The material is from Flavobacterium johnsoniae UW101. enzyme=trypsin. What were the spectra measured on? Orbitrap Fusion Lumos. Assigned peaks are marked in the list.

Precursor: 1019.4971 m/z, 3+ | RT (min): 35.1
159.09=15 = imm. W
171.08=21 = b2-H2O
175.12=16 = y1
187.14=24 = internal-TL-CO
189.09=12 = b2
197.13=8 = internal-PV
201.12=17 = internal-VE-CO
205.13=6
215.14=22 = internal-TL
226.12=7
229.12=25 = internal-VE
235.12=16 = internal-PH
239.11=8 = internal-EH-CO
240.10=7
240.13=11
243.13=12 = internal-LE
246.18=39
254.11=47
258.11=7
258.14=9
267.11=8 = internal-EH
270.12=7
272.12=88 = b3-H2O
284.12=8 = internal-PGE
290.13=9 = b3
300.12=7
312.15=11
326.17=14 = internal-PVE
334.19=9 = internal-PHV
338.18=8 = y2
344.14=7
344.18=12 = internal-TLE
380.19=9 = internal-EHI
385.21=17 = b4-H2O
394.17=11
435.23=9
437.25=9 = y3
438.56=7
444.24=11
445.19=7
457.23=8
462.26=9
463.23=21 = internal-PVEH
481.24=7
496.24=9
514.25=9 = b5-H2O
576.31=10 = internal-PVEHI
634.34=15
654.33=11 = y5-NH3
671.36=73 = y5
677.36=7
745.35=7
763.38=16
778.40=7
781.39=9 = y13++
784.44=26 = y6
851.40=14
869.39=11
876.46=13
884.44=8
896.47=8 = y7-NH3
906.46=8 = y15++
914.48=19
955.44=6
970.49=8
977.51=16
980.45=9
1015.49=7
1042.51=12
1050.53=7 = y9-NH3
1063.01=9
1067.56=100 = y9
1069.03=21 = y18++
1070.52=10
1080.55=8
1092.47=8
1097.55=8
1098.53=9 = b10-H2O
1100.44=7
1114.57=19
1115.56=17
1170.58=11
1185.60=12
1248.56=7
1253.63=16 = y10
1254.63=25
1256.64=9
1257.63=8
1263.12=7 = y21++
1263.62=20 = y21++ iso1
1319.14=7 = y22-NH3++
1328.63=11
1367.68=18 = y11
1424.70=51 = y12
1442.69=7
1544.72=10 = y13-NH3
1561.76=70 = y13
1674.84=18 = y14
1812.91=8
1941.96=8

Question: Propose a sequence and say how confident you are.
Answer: STTLEWTTPVEHIHGNWPGEIPHVYR [0.99]

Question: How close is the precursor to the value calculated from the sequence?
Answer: Theoretical m/z 1019.5053; mass error -8.0 ppm.

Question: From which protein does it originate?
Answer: Cytochrome-c oxidase (Fjoh_1641, A5FJE4), residues 545 to 570.